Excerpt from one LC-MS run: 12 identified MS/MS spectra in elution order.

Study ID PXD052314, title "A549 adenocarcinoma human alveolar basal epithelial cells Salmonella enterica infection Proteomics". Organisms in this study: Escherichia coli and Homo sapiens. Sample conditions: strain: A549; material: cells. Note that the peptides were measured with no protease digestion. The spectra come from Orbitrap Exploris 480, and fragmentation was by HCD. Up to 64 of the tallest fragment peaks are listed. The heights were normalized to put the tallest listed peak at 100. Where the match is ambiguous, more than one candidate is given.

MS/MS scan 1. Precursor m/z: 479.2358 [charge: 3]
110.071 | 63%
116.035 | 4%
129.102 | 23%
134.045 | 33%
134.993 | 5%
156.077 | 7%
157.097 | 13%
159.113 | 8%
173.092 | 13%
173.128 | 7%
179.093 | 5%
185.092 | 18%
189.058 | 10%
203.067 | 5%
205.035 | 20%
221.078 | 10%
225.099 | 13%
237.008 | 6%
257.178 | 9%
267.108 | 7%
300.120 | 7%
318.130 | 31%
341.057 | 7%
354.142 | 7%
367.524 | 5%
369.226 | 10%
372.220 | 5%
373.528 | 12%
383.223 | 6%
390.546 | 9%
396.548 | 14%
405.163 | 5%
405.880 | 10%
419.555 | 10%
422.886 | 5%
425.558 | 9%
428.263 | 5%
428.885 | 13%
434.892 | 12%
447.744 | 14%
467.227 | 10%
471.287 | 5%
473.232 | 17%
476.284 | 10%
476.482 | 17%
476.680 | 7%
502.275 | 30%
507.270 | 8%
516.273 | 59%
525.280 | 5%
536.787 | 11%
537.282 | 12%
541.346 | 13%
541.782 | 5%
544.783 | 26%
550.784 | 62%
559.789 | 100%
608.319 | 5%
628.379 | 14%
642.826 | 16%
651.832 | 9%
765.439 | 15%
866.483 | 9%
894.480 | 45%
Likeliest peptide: SLRAISHEHSPSD
P(correct): 0.99
Fragment matches: H immonium (110.071), y1-H2O (116.035), y1 (134.045), int(SP-CO) (157.097), a2 (173.128), int(SP) (185.092), y2-H2O (203.067), y2 (221.078), int(SH) (225.099), int(HE) (267.108), y3-H2O (300.120), y3 (318.130), int(SHE) (354.142), b7++ (383.223), y4 (405.163), b4 (428.263), b8++ (447.744), int(ISHE) (467.227), p-H2O+++ (473.232), b9-H2O++ (507.270), b9++ (516.273), b5 (541.346), b10-H2O++ (550.784), b10++ (559.789), b11++ (608.319), b6 (628.379), b12-H2O++ (642.826), b12++ (651.832), b7 (765.439), a8 (866.483), b8 (894.480)

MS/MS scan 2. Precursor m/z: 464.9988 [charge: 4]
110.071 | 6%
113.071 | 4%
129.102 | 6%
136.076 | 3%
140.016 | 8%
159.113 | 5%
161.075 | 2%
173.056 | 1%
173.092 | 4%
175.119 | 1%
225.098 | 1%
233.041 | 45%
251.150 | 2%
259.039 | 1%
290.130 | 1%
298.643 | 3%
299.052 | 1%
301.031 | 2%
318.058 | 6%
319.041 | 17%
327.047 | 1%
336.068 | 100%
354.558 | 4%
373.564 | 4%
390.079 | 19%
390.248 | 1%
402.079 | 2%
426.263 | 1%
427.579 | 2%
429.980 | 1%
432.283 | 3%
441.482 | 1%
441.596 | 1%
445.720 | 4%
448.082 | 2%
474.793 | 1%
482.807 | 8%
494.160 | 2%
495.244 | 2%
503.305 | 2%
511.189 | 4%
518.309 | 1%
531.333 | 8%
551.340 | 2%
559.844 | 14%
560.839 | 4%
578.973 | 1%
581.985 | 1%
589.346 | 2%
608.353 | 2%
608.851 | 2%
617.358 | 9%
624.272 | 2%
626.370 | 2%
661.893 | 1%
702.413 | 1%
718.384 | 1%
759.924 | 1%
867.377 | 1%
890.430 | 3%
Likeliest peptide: NSHDGLDGPTYKKRRL
P(correct): 0.99
Fragment matches: H immonium (110.071), Y immonium (136.076), y8+++ (354.558), y9+++ (373.564), y6++ (432.283), y7++ (482.807), b5-NH3 (494.160), b5 (511.189), y8++ (531.333), y9++ (559.844), y10-H2O++ (608.353), y10-H2O++ isotope (608.851), y10++ (617.358), b6 (624.272), y12++ (702.413), y13++ (759.924)
Likely co-fragmented peptide: GMGQKDSYVGDEAQSKR (4+, m/z 464.72): y1 (175.119), y3 (390.248), y4 (518.309), y5 (589.346), y6 (718.384), y8 (890.430)

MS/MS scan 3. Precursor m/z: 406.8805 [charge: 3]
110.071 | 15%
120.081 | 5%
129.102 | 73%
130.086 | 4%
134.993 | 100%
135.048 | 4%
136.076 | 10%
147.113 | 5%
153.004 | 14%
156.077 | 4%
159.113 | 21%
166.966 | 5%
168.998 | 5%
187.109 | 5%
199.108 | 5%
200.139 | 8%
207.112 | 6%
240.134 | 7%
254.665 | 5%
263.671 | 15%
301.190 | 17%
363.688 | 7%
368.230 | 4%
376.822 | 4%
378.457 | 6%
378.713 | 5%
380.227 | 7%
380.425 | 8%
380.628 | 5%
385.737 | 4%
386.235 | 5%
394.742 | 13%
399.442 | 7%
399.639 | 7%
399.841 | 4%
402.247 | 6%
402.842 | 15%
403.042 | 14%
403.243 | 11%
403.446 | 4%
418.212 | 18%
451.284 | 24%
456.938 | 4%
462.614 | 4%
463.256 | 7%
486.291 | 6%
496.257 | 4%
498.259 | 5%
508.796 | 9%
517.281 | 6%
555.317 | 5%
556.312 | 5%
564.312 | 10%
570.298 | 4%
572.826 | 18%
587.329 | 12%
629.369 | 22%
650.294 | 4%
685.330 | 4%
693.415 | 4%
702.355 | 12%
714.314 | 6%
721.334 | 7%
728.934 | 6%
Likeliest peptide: KMSAVDGQRQV
P(correct): 0.90
Fragment matches: y3 (402.247), b4 (418.212), b5 (517.281), y5-NH3 (570.298), y5 (587.329), y6-NH3 (685.330), y6 (702.355)

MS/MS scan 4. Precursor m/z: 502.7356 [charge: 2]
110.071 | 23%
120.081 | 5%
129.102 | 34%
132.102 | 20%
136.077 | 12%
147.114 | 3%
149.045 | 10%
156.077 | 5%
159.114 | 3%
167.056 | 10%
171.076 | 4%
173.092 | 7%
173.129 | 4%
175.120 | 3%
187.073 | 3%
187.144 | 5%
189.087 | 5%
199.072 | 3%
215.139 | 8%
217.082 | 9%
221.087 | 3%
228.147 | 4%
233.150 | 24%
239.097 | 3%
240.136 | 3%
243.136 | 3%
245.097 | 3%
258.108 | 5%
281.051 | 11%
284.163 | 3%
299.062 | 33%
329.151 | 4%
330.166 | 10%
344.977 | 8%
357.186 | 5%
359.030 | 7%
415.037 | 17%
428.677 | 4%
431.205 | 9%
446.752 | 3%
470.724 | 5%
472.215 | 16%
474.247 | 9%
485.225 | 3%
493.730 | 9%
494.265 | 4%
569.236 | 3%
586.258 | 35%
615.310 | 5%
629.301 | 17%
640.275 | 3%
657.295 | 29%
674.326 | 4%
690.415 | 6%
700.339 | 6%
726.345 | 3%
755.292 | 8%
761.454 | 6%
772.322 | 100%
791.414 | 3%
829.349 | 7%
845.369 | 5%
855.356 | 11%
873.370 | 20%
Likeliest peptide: RAEDNADTL
P(correct): 0.99
Fragment matches: y1 (132.102), int(AD) (187.073), int(DT-CO) (189.087), int(DT-H2O) (199.072), y2-H2O (215.139), int(DT) (217.082), b2 (228.147), y2 (233.150), b6++ (329.151), y3-H2O (330.166), b3 (357.186), b8-NH3++ (428.677), b4 (472.215), p-H2O++ (493.730), b5-NH3 (569.236), b5 (586.258), a6 (629.301), b6 (657.295), b7-NH3 (755.292), b7 (772.322), b8-H2O (855.356), b8 (873.370)

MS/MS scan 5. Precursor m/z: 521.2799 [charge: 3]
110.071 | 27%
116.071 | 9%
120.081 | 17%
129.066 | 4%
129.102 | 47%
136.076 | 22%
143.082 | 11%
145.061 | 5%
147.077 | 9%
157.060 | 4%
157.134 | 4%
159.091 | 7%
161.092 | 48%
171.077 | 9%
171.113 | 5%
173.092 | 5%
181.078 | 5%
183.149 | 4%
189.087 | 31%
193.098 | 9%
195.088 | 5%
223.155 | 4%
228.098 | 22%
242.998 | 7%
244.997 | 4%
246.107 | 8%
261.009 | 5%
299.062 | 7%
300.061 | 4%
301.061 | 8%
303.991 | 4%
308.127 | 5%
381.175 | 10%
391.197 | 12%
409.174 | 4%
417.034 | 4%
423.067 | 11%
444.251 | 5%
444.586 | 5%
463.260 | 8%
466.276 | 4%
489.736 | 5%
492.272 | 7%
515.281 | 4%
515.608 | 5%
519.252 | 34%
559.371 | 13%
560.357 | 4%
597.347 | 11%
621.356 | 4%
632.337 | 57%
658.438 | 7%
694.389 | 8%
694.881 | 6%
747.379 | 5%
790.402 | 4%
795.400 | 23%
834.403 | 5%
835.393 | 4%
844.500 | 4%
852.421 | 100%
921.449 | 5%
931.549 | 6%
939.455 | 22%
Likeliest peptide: SSGHYVSWVKRKQ
P(correct): 0.99
Fragment matches: H immonium (110.071), y1-H2O (129.066), Y immonium (136.076), y1 (147.077), b2-H2O (157.060), W immonium (159.091), y10+++ (444.251), y10+++ isotope (444.586), y11+++ (463.260), y7++ (466.276), y12+++ (492.272), p-H2O+++ (515.281), p-NH3+++ (515.608), y4 (559.371), y9++ (597.347), y5 (658.438), y11++ (694.389), y6 (844.500), y7 (931.549)

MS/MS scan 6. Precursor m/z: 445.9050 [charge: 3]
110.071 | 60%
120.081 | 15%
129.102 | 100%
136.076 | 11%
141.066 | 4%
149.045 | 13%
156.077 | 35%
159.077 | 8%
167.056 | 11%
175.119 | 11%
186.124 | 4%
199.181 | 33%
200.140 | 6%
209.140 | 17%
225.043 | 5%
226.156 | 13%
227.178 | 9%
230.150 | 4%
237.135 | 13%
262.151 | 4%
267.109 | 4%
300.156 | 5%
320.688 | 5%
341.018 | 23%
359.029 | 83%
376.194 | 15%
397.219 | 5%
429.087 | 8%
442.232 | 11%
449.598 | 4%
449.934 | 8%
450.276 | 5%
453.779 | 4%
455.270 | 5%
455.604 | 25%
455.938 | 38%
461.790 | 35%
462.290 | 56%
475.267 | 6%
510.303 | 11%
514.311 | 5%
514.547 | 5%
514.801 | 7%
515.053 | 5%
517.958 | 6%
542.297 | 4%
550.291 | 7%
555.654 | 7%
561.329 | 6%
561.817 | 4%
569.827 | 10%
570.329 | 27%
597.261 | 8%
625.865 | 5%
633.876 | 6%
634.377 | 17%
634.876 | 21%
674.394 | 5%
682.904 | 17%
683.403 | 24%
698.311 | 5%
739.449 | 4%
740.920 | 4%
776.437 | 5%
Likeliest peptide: HVGSSETKLLQH
P(correct): 0.99
Fragment matches: H immonium (110.071), y1 (156.077), a2 (209.140), b2 (237.135), y2-NH3 (267.109), y3 (397.219), y4 (510.303), y10++ (550.291), b6 (597.261), b7 (698.311), y6 (739.449)

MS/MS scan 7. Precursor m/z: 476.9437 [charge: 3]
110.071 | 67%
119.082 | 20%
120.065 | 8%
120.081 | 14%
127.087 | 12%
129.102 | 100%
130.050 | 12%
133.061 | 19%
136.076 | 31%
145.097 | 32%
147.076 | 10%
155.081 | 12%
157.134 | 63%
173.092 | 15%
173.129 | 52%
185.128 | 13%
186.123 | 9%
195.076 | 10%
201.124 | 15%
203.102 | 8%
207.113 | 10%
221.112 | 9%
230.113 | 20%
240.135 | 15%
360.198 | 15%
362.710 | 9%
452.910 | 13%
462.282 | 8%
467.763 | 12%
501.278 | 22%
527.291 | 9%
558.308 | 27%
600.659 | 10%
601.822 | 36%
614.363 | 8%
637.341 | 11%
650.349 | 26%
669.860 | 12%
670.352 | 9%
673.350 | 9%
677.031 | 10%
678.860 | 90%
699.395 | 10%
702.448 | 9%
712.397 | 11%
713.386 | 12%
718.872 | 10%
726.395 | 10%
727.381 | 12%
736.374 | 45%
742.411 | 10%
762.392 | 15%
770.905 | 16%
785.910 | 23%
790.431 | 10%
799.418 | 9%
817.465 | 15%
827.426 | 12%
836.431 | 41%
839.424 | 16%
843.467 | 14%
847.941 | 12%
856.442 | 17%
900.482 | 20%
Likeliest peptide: SLIGSKTQIPTQR
P(correct): 0.90
Fragment matches: a2 (173.129), b2 (201.124), y6-H2O++ (362.710), y4 (501.278), y10++ (558.308), y5 (614.363), y6 (742.411), y7 (843.467)

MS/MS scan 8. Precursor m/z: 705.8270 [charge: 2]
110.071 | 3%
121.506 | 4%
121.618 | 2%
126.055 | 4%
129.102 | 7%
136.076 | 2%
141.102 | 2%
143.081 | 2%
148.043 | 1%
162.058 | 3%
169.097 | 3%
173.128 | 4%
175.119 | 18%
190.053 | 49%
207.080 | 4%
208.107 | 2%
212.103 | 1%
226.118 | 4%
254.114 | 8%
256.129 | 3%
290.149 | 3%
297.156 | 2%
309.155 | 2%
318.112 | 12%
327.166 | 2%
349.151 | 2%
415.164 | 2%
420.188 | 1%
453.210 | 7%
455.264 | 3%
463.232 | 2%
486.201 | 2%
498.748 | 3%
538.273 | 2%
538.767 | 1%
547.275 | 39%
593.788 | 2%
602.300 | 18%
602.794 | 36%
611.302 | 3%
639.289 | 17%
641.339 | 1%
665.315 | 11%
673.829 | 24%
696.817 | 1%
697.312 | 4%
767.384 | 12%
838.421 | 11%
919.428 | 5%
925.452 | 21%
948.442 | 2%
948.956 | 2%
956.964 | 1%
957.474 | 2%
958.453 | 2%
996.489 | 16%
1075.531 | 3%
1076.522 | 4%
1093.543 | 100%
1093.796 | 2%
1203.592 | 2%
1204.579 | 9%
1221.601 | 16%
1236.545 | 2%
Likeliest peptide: [Acetyl]-M[Oxidation]QPASAKWYDR
P(correct): 0.99
Fragment matches: Y immonium (136.076), int(PA-CO) (141.102), a1 (162.058), int(PA) (169.097), y1 (175.119), b1 (190.053), int(QP) (226.118), b2-CH4SO (254.114), int(PAS) (256.129), y2 (290.149), int(QPA) (297.156), b2 (318.112), int(PASA) (327.166), b3 (415.164), y3 (453.210), int(PASAK) (455.264), y7++ (463.232), b4 (486.201), y8++ (498.748), y9-H2O++ (538.273), y9-NH3++ (538.767), y9++ (547.275), y10-H2O++ (602.300), y10-NH3++ (602.794), y10++ (611.302), y4 (639.289), int(PASAKW) (641.339), p-CH4SO++ (673.829), p-H2O++ (696.817), p-NH3++ (697.312), y5 (767.384), y6 (838.421), y7 (925.452), b8 (958.453), y8 (996.489), y9-H2O (1075.531), y9-NH3 (1076.522), y9 (1093.543), y10-H2O (1203.592), y10-NH3 (1204.579), y10 (1221.601), b10 (1236.545)

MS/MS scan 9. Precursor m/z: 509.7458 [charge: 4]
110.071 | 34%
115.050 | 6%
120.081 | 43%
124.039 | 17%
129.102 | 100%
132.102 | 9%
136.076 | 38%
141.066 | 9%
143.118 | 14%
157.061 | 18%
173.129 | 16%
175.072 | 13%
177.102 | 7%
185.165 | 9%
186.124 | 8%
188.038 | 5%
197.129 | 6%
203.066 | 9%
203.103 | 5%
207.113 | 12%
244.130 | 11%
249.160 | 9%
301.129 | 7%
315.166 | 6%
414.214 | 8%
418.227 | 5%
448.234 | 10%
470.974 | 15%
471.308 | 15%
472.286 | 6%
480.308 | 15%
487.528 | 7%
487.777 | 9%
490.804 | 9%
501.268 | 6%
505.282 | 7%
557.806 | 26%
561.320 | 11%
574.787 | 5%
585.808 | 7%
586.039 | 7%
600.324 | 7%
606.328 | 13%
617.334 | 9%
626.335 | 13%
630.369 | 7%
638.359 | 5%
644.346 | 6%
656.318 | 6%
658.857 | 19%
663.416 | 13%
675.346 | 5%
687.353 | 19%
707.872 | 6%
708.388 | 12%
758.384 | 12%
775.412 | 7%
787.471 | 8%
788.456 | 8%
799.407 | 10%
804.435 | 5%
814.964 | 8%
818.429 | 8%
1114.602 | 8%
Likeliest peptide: GM[Oxidation]AYTGKYFDKASYRVY
P(correct): 0.90
Fragment matches: F immonium (120.081), Y immonium (136.076), b2-CH4SO (141.066), y9++ (574.787), y4 (600.324), y10++ (656.318), y5 (687.353), y6 (758.384), y13++ (799.407)

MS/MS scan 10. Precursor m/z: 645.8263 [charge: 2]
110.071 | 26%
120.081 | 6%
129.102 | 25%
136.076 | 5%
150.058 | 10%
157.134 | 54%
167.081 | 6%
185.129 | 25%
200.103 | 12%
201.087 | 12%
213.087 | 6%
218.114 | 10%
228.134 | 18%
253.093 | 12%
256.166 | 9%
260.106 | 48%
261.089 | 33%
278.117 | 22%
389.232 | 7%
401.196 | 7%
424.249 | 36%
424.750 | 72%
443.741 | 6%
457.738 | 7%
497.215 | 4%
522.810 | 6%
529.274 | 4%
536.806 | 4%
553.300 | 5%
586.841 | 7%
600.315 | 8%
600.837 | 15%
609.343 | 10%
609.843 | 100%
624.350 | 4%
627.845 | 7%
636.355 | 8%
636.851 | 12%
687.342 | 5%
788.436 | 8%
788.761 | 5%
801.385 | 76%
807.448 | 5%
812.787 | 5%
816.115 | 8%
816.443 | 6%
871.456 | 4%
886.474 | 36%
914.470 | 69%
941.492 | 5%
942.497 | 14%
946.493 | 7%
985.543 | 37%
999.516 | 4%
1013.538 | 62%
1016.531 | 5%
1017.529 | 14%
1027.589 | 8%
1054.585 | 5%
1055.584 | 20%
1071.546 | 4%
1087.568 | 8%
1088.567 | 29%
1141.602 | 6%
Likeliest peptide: SDRVAASNIVQM
P(correct): 0.99
Fragment matches: y1 (150.058), y2-H2O (260.106), y2-NH3 (261.089), y2 (278.117), b8++ (401.196), b9++ (457.738), b5 (529.274), b6 (600.315), b7 (687.342), b8 (801.385), a9 (886.474), b9 (914.470), a10 (985.543), b10 (1013.538), b11 (1141.602)

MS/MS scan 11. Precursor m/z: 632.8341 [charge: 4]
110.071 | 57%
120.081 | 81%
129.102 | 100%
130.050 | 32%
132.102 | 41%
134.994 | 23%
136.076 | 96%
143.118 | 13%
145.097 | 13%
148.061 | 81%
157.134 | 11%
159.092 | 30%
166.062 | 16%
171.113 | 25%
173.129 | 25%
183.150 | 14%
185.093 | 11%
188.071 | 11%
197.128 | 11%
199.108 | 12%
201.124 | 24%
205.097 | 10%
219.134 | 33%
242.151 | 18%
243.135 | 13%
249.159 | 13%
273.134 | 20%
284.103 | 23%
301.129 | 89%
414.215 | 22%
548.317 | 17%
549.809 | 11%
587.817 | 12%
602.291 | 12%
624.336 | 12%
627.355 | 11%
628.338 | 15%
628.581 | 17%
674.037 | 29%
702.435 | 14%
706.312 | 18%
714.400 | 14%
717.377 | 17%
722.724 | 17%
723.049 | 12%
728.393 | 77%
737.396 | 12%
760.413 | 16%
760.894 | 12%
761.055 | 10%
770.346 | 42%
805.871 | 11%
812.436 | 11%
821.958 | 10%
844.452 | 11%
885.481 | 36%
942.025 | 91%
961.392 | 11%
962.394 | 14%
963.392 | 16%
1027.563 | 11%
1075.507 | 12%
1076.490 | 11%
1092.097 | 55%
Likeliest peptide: YHLQLFEELRRLAPITSDPTE
P(correct): 0.90
Fragment matches: H immonium (110.071), F immonium (120.081), y1-H2O (130.050), Y immonium (136.076), y1 (148.061), a2 (273.134), b2 (301.129), b3 (414.215), b15+++ (627.355), p-H2O++++ (628.338), p-NH3++++ (628.581), b18+++ (728.393), b18++ (1092.097)

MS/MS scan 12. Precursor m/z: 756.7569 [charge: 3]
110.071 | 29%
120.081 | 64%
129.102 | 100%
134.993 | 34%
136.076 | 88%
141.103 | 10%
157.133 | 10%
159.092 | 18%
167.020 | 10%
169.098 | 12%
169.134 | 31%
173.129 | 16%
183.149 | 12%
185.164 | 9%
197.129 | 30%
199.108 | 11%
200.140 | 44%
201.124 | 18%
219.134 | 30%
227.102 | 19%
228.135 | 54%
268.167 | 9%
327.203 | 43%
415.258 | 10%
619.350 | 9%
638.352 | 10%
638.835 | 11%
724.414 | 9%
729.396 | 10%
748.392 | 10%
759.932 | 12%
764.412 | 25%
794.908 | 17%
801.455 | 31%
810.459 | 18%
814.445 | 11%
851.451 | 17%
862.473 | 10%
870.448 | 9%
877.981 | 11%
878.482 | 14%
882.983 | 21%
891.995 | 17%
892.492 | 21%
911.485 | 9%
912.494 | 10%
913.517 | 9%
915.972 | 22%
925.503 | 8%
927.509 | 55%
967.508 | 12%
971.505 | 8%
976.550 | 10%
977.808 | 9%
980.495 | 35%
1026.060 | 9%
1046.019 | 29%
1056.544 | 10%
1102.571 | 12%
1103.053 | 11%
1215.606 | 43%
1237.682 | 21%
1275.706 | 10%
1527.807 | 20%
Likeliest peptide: NLVPYPRIHFPLATYAPVIS
P(correct): 0.90
Fragment matches: H immonium (110.071), F immonium (120.081), Y immonium (136.076), int(AP-CO) (141.103), int(AP) (169.098), int(VP-CO) (169.134), int(VP) (197.129), a2 (200.140), y2-H2O (201.124), y2 (219.134), b2 (228.135), int(APV) (268.167), b3 (327.203), y4 (415.258), b10++ (619.350), b12++ (724.414), b13++ (759.932), b14-H2O++ (801.455), b14++ (810.459), b15-H2O++ (882.983), b15++ (891.995), b15++ isotope (892.492), b16++ (927.509), b17-NH3++ (967.508), b10 (1237.682)